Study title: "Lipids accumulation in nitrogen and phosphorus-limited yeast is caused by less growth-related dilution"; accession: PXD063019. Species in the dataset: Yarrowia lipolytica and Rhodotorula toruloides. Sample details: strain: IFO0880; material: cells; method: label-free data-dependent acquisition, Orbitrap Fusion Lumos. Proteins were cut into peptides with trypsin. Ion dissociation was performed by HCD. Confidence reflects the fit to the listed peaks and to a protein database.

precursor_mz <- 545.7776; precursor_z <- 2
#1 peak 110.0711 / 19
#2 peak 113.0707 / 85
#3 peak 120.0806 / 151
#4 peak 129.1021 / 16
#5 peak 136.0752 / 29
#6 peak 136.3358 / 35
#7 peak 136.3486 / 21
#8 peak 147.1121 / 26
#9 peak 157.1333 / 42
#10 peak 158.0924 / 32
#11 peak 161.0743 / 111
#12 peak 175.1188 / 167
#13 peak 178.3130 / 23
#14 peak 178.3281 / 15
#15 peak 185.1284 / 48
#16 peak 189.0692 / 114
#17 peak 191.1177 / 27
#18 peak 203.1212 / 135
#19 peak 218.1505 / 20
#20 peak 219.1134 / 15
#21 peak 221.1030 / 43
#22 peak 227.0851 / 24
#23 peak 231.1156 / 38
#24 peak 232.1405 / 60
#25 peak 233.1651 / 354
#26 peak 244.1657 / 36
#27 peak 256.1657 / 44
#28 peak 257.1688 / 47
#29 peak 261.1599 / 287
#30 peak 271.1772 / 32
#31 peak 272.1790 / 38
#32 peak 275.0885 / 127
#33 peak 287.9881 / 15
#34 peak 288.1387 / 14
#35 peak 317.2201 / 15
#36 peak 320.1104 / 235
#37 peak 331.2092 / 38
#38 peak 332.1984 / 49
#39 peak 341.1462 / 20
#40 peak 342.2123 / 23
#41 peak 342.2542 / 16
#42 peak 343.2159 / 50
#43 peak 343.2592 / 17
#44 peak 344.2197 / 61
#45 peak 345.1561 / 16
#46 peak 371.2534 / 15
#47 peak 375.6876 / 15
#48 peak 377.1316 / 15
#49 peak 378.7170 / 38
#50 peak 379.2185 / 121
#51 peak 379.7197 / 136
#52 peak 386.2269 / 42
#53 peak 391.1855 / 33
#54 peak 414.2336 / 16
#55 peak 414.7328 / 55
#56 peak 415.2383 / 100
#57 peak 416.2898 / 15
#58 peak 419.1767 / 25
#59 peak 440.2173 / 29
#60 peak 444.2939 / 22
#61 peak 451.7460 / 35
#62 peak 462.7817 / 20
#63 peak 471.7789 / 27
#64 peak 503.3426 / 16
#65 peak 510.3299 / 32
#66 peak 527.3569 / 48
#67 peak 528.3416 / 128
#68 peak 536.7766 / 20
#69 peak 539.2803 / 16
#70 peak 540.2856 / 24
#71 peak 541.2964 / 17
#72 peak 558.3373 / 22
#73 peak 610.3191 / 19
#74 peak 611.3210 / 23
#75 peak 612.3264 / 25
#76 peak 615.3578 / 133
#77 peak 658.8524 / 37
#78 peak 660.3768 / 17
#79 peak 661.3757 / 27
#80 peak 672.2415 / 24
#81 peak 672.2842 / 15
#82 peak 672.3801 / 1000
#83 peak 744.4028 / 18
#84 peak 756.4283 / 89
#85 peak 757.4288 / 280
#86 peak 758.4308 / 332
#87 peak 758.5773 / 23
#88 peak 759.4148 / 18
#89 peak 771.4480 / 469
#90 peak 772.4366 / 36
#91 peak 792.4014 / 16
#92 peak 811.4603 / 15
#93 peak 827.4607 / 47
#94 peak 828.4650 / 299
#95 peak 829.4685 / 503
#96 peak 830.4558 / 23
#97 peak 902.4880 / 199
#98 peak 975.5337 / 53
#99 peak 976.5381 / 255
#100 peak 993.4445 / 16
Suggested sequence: GMMVGGNLVGR
Probability: 99%
PTMs: none; Elemental formula: C44H79N15O13S2; Calculated mass: 1089.5423 Da; Precursor mass error: -1.5 ppm; Cleavages seen: 9 of 10; Measured neutral mass: 1089.541 Da
Fragment matches: 158.0924 -> y1-NH3, 161.0743 -> a2, 175.1188 -> y1, 189.0692 -> b2, 232.1405 -> y2, 288.1387 -> internal-MVG, 320.1104 -> b3, 331.2092 -> y3, 386.2269 -> y8++, 391.1855 -> a4, 419.1767 -> b4, 444.2939 -> y4, 451.7460 -> y9++, 536.7766 -> precursor-H2O++, 558.3373 -> y5, 615.3578 -> y6, 672.3801 -> y7, 771.4480 -> y8, 902.4880 -> y9
Probably co-isolated: IFAPNEVVAK [z=2] - 147.1121 -> y1, 218.1505 -> y2, 261.1599 -> b2, 317.2201 -> y3, 332.1984 -> b3, 416.2898 -> y4, 756.4283 -> y7, 827.4607 -> y8